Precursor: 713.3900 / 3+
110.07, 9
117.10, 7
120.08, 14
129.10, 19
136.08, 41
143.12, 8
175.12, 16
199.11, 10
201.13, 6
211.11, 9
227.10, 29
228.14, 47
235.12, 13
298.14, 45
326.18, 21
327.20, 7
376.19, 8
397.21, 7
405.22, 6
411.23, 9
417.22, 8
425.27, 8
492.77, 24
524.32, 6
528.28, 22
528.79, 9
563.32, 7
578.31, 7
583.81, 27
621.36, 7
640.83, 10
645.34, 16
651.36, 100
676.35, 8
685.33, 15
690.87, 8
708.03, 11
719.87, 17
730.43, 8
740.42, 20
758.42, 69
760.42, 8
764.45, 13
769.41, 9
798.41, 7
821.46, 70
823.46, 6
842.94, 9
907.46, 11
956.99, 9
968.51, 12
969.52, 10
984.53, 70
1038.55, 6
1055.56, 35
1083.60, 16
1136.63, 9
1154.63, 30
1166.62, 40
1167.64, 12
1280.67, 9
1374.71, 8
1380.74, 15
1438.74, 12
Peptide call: HPAPELLPEAVYGLPELHR
Assignment confidence: 0.99
Modifications: none | Formula: C99H152N26O27 | Calculated mass: 2137.1320 Da | Error: +7.5 ppm | Intensity explained: 64% | Protein's organism: Acididesulfobacillus acetoxydans | Precursor neutral mass: 2137.148 Da | Residues whose order the peaks leave open: H1-P2, A3-L6, P8-E9, P15-E16, L17-H18
Interpreted peaks:
175.12	y_1
425.27	y_3
651.36	y_5
326.18	y_5++
764.45	y_6
821.46	y_7
411.23	y_7++
1083.60	y_9
1380.74	y_12
690.87	y_12++
235.12	b_2
645.34	b_6
758.42	b_7
984.53	b_9
492.77	b_9++
1055.56	b_10
528.28	b_10++
1154.63	b_11
1374.71	b_13
740.42	b_7-H2O
1136.63	b_11-H2O
730.43	a_7
199.11	internal-PE-CO
227.10	internal-PE
298.14	internal-APE
397.21	internal-PEAV
621.36	internal-PAPELL
110.07	immonium H
136.08	immonium Y
Looks chimeric with: VQVEFVSANPTGLLHMGNAR (3+, m/z 714.04): b_2 228.14, b_3 327.20, y_4 417.22, y_6 685.33, y_7 798.41, y_11 1166.62, y_12 1280.67, y_14 1438.74

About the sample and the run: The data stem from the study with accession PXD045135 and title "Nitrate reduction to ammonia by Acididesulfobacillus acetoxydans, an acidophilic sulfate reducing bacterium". The sample was obtained from Acididesulfobacillus acetoxydans. Experimental condition: strain: DSM 29876; material: cells; medium: anoxic basal medium with glycerol and yeast extract; time: mid-exponential phase; treatment: nitrate as electron acceptor (20 mM nitrate). Cleaved with trypsin. Note that the data were acquired on Orbitrap Exploris 480 with HCD fragmentation.